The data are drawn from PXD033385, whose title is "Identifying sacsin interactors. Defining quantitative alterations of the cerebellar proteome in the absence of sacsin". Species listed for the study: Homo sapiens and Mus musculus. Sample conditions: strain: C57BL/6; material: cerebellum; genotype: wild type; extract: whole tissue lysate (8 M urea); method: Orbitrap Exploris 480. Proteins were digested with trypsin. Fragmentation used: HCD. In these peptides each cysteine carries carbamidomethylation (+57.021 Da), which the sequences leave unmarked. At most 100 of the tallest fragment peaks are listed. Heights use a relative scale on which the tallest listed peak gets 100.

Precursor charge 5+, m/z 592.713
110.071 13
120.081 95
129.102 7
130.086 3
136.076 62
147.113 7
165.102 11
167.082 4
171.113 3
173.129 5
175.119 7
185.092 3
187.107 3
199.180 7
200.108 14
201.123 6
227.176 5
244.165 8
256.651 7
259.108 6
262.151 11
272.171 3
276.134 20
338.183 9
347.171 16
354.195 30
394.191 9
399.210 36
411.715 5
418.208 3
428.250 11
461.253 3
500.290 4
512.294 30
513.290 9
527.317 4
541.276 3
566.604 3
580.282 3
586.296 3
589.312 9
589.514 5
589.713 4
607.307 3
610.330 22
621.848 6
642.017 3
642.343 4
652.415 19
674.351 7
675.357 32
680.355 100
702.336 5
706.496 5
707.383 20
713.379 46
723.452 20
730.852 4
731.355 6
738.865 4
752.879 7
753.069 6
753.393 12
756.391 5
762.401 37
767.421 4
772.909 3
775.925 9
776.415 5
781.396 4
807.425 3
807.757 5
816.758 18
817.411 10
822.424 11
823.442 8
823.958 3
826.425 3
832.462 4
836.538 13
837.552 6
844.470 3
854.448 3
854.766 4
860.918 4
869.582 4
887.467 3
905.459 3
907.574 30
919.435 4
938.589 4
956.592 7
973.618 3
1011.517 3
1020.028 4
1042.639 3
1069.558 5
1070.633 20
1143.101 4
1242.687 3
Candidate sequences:
1. Q[Deamidated]MSLLLRRPPGREAYPGDVFYLHSR: fair, 75%
Measured neutral mass: 2958.529 Da
Matched peaks: 110.071: imm. H, 120.081: imm. F, 136.076: imm. Y, 173.129: internal SL-CO, 175.119: y1, 199.180: internal LL-CO, 200.108: y3++, 201.123: internal SL, 227.176: internal LL, 256.651: y4++, 262.151: y2, 338.183: y5++, 399.210: y3, 411.715: y6++, 461.253: y7++, 500.290: b8++, 512.294: y4, 589.312: precursor-NH3^5, 589.514: precursor-NH3^5 M+1, 589.713: precursor-NH3^5 M+2, 642.017: b17+++, 675.357: y5, 680.355: b18+++, 713.379: b19+++, 762.401: b20+++, 816.758: b21+++, 822.424: y6, 854.448: b22+++, 1011.517: b18-NH3++, 1020.028: b18++, 1069.558: b19++, 1143.101: b20++